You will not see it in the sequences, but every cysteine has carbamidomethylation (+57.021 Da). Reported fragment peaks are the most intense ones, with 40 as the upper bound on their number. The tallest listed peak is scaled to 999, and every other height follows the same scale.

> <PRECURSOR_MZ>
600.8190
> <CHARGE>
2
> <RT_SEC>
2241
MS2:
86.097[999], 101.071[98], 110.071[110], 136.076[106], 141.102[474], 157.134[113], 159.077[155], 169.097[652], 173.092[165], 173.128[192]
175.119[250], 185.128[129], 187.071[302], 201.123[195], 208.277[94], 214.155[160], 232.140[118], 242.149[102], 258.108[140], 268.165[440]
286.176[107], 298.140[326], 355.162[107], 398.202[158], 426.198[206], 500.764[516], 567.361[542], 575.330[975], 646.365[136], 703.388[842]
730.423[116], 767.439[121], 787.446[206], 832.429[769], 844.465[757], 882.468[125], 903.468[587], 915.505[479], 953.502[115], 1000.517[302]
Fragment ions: 175.119 y(1) +R; 232.140 y(2) +G; 575.330 y(5) +PFV; 646.365 y(6) +A; 703.388 y(7) +G; 832.429 y(8) +E; 903.468 y(9) +A; 1000.517 y(10) +P; 500.764 y(10)++; 201.123 b(2) +IS; 173.128 a(2); 141.102 internal PA-CO; 159.077 internal EG-CO; 169.097 internal PA; 187.071 internal EG; 258.108 internal AEG; 298.140 internal PAE; 355.162 internal PAEG; 426.198 internal PAEGA; 86.097 Imm-L/I
Best hit: ISPAEGAPFVGR
Conf.: 90%
Modified residues: none
Molecular formula: C54H85N15O16
Mass error: -5.3 ppm
Matched intensity: 66%
Backbone bonds with an ion: 8 of 11
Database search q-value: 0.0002
From protein: Ribosome maturation factor RimP (rimP, A0A9R0P2F4)
Residues whose order the peaks leave open: I1-S2, P8-V10
Likely co-fragmented peptide: ATLAGGYPPVVR (2+, m/z 600.84): 173.092 b(2); 286.176 b(3); 567.361 y(5); 730.423 y(6); 787.446 y(7); 844.465 y(8); 915.505 y(9)

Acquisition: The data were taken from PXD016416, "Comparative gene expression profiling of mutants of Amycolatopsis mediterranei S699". Source organism: Amycolatopsis mediterranei S699. The sample: material: cells. Protein digestion was performed with trypsin. Source instrument: Q Exactive.